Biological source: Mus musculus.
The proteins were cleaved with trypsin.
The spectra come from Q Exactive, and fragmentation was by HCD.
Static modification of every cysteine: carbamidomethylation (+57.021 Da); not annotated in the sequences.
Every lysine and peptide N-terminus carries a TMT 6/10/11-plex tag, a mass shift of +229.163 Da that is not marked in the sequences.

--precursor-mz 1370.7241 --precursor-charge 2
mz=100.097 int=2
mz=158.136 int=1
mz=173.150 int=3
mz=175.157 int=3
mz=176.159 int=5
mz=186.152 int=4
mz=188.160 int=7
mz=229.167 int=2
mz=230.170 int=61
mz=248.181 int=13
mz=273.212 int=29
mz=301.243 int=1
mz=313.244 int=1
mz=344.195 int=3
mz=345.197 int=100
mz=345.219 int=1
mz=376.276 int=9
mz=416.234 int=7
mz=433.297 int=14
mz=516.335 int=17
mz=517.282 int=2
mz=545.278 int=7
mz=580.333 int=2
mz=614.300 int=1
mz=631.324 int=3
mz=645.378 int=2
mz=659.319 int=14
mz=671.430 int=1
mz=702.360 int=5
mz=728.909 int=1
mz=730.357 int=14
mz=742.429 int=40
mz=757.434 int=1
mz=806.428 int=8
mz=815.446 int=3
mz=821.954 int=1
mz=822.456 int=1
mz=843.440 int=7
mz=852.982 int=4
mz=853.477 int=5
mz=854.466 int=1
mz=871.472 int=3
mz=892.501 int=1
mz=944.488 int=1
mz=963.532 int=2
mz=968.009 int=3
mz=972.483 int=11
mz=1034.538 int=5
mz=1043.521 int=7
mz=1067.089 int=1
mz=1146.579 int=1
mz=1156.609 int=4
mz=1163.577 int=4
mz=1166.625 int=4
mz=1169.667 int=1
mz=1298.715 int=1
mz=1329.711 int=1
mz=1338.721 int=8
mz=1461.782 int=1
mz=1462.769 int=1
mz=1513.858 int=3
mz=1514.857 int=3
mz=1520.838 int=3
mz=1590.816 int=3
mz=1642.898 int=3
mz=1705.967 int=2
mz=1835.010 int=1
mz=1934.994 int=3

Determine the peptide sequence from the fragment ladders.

The precursor sits at m/z 1370.7241 with charge 2+, so the neutral mass is 2739.434 Da.

Stepping through the y ions from the C-terminus, beginning from water plus a proton (19.018):
y1 376.276: +357.258 = K(+229.16)
y2 433.297: +57.021 = G
y3 580.333: +147.036 = M(+15.99)
y5 806.428: +226.095 = tentatively E + P, order unknown
What is left from the last y ion to MH+: 1934.01 = a gap (residues unknown)

b fragments, read from the N-terminus, starting with one proton (1.007):
b1 345.197: +344.190 = possibly D, after taking off the terminal +229.16
b2 416.234: +71.037 = A
b3 545.278: +129.044 = E
b4 659.319: +114.041 = N
b5 730.357: +71.038 = A
b6 843.440: +113.083 = L/I
b7 972.483: +129.043 = E
b8 1043.521: +71.038 = A
b9 1156.609: +113.088 = L/I
b10 1513.858: +357.249 = K(+229.16)
b11 1642.898: +129.040 = E
b13 1934.994: +292.096 = tentatively E + Y, order unknown

Combined: [gap 344.190]AENALEALKE[gap 292.096][gap 226.095]M(+15.99)GK. These steps give only the mass of each gap. Read L as L or I.

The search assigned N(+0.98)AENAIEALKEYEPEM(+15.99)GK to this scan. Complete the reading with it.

- (+229.16)-N(+0.98): calculated 344.190, observed 344.190
- YE: calculated 292.106, observed 292.096
- PE: calculated 226.095, observed 226.095
Its calculated mass is 2739.425 Da, and the precursor gives 2739.434.

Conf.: almost certain, 99%
Ions assigned:
m/z 376.276: y1
m/z 433.297: y2
m/z 580.333: y3
m/z 806.428: y5
m/z 345.197: b1
m/z 416.234: b2
m/z 545.278: b3
m/z 659.319: b4
m/z 730.357: b5
m/z 843.440: b6
m/z 972.483: b7
m/z 1043.521: b8
m/z 1156.609: b9
m/z 1513.858: b10
m/z 757.434: b10 2+
m/z 1642.898: b11
m/z 821.954: b11 2+
m/z 1934.994: b13
m/z 968.009: b13 2+
m/z 516.335: y3-CH4SO
m/z 645.378: y4-CH4SO
m/z 742.429: y5-CH4SO
m/z 871.472: y6-CH4SO
m/z 1034.538: y7-CH4SO
m/z 1163.577: y8-CH4SO
m/z 1520.838: y9-CH4SO
m/z 517.282: a3
m/z 631.324: a4
m/z 702.360: a5
m/z 815.446: a6
m/z 944.488: a7
m/z 1338.721: parent-CH4SO 2+
m/z 671.430: internal-EALK
m/z 230.170: intact tag
m/z 822.456: b11 2+ isotope
m/z 1514.857: b10 isotope